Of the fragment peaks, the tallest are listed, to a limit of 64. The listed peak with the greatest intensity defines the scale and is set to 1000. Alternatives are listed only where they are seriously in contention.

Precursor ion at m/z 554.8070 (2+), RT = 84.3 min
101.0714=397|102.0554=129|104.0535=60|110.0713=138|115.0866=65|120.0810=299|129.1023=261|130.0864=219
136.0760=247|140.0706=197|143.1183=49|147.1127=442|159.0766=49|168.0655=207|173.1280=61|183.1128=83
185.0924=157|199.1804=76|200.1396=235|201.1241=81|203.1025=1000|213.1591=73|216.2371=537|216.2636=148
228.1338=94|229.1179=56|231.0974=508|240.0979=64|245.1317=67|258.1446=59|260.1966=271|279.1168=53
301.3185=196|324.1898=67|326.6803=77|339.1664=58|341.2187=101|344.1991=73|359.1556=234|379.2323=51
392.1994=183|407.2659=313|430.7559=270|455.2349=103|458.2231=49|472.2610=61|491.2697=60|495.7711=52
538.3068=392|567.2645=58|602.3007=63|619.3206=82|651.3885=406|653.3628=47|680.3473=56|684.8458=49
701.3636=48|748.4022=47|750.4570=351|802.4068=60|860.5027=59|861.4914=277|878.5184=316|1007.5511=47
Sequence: TEQVIMFLK
Probability correct: 0.99
Elemental formula: C51H85N11O14S
Calculated monoisotopic mass: 1107.5998 Da
Error: -0.3 ppm
Explained intensity: 66%
Bond coverage: 8 of 8
Source protein: Serine/threonine-protein phosphatase 6 regulatory subunit 2 (Ppp6r2, Q8R3Q2)
Protein positions: 136-144
Species: Mus musculus
Residues whose order the peaks leave open: none
Marked peaks:
y1: 147.11
y2: 260.20
y3: 407.27
y4: 538.31
y5: 651.39
y6: 750.46
y7: 878.52
y8: 1007.55
b2: 231.10
b3: 359.16
b4: 458.22
y1-H2O: 129.10
y1-NH3: 130.09
y7-NH3: 861.49
y8-NH3(2+): 495.77
a2: 203.10
int(QV-CO): 200.14
int(VI): 213.16
int(QV): 228.13
int(IM): 245.13
int(MF): 279.12
int(QVI): 341.22
int(VIM): 344.20
int(IMF): 392.20
int(QVIM): 472.26
int(VIMF): 491.27
immonium Q: 101.07
immonium E: 102.06
immonium M: 104.05
immonium F: 120.08

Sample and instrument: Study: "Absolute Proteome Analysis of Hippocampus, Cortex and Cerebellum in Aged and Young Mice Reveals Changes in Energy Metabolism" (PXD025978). Organism(s): Mus musculus. The sample: strain: C57BL/10J; extract: SDS lysate, MED FASP LysC and trypsin digest. Digested with trypsin. Instrument: Q Exactive HF, HCD.